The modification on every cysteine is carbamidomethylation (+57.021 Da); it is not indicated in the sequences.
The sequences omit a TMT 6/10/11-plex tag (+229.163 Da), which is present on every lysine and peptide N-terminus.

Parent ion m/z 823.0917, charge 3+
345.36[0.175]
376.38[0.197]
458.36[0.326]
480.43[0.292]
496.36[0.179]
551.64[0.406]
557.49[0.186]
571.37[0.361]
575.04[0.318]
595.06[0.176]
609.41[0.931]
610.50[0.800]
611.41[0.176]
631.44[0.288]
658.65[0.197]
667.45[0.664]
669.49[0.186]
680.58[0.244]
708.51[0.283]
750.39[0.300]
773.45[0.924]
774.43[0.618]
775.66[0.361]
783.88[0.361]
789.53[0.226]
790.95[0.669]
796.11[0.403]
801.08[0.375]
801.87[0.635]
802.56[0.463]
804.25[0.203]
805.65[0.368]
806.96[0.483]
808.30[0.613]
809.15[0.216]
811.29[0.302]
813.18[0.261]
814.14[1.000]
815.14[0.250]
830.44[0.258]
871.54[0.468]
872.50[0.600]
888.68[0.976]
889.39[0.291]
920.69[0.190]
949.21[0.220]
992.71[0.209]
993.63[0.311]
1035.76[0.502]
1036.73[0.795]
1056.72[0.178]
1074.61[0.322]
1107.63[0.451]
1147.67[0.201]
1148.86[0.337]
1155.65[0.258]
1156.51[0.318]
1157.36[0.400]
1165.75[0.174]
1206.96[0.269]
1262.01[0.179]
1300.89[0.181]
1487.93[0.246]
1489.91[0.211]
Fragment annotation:
y4	496.36
y6	667.45
y7	830.44
y8	993.63
y9	1107.63
b3	557.49
b6	888.68
b8	1148.86
b9(2+)	631.44
y10-18(2+)	595.06
y15(2+) or b14-18(2+)	920.69
Candidates, best first:
* VLDAM[Oxidation]LPYLVNYYGNPHSR 99%
Chemical formula: C110[13C]4H172N27[15N]O31S
Cleavages seen: 9 of 18
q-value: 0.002
Protein: Cysteine desulfurase (Nfs1, Q9Z1J3)
Position in protein: 75-93
Taxon: Mus musculus
Precursor neutral mass: 2466.253 Da
Order not shown by the fragments: V1-D3, A4-L6, P7-Y8, G14-N15, P16-R19

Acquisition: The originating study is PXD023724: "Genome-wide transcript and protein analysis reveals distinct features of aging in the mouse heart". Derived from Mus musculus. Recorded for this sample: strain: Diversity Outbred; material: heart; mixed in run: 10 mice of ages 6, 12 and 18 months, both sexes. The proteins underwent trypsin digestion. The fragmentation method was CID, and the measurements were made on Orbitrap Fusion. The fragment scans are low resolution (about ±0.5 m/z).